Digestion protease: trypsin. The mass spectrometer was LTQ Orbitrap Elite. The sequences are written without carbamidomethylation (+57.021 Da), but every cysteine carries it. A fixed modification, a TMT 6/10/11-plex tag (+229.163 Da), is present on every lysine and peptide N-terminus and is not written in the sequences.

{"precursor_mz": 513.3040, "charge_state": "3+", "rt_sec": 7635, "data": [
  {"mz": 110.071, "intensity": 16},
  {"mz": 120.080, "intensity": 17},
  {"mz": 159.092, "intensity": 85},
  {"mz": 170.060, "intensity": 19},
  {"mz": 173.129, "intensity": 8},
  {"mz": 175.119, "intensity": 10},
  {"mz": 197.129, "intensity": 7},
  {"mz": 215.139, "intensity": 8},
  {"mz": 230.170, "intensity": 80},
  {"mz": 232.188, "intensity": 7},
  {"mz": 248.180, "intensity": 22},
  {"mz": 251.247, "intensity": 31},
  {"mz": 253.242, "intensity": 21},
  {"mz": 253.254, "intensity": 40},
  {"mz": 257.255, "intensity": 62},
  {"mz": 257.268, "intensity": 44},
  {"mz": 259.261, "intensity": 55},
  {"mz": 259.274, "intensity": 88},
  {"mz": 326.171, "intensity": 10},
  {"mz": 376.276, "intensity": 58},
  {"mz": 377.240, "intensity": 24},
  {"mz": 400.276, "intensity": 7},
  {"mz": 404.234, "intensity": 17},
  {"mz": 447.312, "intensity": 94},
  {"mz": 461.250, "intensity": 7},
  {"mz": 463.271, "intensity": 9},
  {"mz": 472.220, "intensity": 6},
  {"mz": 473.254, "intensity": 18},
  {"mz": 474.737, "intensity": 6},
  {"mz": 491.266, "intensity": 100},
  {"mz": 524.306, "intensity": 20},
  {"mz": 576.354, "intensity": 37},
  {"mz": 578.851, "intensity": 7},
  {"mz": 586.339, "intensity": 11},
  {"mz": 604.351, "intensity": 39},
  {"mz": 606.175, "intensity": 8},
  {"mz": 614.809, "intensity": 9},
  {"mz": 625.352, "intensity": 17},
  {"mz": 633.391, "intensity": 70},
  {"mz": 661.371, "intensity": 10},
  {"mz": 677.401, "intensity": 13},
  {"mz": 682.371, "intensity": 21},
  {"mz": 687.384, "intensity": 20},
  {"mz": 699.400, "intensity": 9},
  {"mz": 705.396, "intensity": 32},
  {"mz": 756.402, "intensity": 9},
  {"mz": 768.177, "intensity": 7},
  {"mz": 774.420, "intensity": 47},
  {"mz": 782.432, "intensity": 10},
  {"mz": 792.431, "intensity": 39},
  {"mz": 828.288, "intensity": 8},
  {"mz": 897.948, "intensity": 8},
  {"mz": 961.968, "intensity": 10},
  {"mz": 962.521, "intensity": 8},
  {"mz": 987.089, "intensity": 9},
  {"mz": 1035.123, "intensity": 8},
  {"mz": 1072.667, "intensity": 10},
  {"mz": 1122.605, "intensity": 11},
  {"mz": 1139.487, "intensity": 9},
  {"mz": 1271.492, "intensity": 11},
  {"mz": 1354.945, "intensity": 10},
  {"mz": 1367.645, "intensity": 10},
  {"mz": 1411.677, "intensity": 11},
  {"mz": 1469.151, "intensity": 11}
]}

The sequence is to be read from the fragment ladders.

The precursor at m/z 513.3040, charge 3+, has a neutral mass of 1536.890 Da.

y series, read from the C-terminus, starting from water plus a proton (19.018):
y1 376.276: +357.258 = K(+229.16)
y2 447.312: +71.036 = A
y3 633.391: +186.079 = W
The gap from the last y ion to the whole peptide (MH+) is 904.51, which corresponds to a gap (residues unknown)

Take a proton (1.007) as the start and read the b series from the N-terminus:
b2 404.234: +403.227 = maybe S + S, after taking off the terminal +229.16
b3 491.266: +87.032 = S
b4 604.351: +113.085 = L/I
b5 705.396: +101.045 = T
b6 792.431: +87.035 = S

Between the cleavages of b 792.431 and y 633.391, by the precursor mass: 113.08 = L/I

These steps get as far as <gap 403.227>SLTSLWAK, leaving the gaps open. L = Leu or Ile.

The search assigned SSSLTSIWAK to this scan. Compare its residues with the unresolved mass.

The gap of 403.227 is (tmt)-SS, calculated 403.227.
Its calculated mass is 1536.892 Da, and the precursor gives 1536.890.

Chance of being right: 0.99
Fragment annotation:
- imm(W), 159.092
- int. LT-H2O, 197.129
- int. LT, 215.139
- intact tag, 230.170
- y1, 376.276
- b2, 404.234
- y2, 447.312
- a3, 463.271
- b3-H2O, 473.254
- b3, 491.266
- a4, 576.354
- b4-H2O, 586.339
- b4, 604.351
- y3, 633.391
- a5, 677.401
- b5-H2O, 687.384
- b5, 705.396
- b6-H2O, 774.420
- b6, 792.431